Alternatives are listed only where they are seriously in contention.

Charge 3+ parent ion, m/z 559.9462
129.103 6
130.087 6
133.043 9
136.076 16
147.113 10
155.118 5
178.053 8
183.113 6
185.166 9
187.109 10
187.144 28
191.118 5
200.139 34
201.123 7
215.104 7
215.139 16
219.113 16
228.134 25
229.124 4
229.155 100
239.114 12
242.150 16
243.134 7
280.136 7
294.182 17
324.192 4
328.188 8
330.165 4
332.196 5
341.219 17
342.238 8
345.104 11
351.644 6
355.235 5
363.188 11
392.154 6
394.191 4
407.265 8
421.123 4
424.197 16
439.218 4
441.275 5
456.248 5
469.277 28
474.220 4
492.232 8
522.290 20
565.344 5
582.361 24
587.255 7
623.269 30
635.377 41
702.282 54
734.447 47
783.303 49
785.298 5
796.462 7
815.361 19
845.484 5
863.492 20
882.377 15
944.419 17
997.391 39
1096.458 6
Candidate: NILQIVDVC[+57.0215]MESEK 0.99
Molecular formula: C70H120N18O25S2; Calculated monoisotopic mass: 1676.8113 Da; Precursor mass error: +3.2 ppm; Share of listed intensity explained: 37%; Bonds covered: 11 of 13; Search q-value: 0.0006; Protein: Probable ATP-dependent RNA helicase DDX17 (DDX17, Q92841); Residues: 389-402; Taxon: Homo sapiens; Precursor neutral mass: 1676.817 Da; Specificity: one end was not made by the enzyme
Ions assigned:
- 147.113: y1+
- 363.188: y3+
- 492.232: y4+
- 623.269: y5+
- 783.303: y6+
- 392.154: y6++
- 882.377: y7+
- 997.391: y8+
- 1096.458: y9+
- 228.134: b2+
- 341.219: b3+
- 469.277: b4+
- 582.361: b5+
- 796.462: b7+
- 129.103: y1-H2O+
- 130.087: y1-NH3+
- 474.220: y4-H2O+
- 324.192: b3-NH3+
- 200.139: a2+
- 328.188: int IVD
- 355.235: int ILQ
- 421.123: int C[+57.0215]ME
- 456.248: int QIVD
- 133.043: immonium C(cam)

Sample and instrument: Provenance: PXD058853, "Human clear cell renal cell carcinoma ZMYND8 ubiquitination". Sample: Homo sapiens. The protease here was trypsin. Instrument = LTQ Orbitrap Elite. Note that fragments of known charge are reported as if singly charged.